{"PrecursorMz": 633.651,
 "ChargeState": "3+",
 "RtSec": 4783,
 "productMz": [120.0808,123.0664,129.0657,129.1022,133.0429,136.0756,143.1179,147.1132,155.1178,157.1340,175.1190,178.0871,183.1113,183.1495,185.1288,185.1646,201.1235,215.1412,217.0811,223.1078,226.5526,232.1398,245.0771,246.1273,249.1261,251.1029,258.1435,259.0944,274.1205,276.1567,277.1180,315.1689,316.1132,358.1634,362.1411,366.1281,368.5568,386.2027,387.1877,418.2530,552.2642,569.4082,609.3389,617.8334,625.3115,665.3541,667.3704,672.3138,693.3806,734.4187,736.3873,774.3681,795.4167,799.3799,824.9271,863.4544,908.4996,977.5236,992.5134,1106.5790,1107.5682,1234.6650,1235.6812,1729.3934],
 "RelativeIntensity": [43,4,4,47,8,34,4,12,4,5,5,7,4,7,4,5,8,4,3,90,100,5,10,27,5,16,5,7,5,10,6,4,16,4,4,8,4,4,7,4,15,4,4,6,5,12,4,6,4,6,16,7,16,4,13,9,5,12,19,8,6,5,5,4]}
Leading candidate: SYDEAVKEGAIALFEEK [near certain, 99%]
Modified residues: none | Molecular formula: C85H131N19O30 | Matched intensity: 57% | Cleavages seen: 11 of 16 | Organism: Fervidobacterium changbaicum
Marked peaks: 120.0808 [imm F] | 129.0657 [internal-GA] | 129.1022 [y1-H2O] | 136.0756 [imm Y] | 147.1132 [y1] | 157.1340 [internal-AI-CO] | 185.1288 [internal-AI] | 217.0811 [internal-DE-CO] | 223.1078 [a2] | 245.0771 [internal-DE] | 251.1029 [b2] | 258.1435 [y2-H2O] | 259.0944 [internal-EE] | 276.1567 [y2] | 277.1180 [internal-FE] | 315.1689 [internal-KEG] | 316.1132 [internal-DEA] | 366.1281 [b3] | 386.2027 [internal-KEGA] | 387.1877 [y3-H2O] | 552.2642 [y4] | 617.8334 [y11^2] | 665.3541 [y5] | 667.3704 [y12^2] | 736.3873 [y6] | 824.9271 [y15^2] | 977.5236 [y9] | 1106.5790 [y10] | 1234.6650 [y11]

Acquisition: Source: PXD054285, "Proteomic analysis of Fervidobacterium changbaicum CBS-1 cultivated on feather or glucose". The sample under study is from Fervidobacterium changbaicum. The sample: strain: CBS-1; genome: CP026721. Protein digestion was performed with trypsin. Instrument | Orbitrap Exploris 480.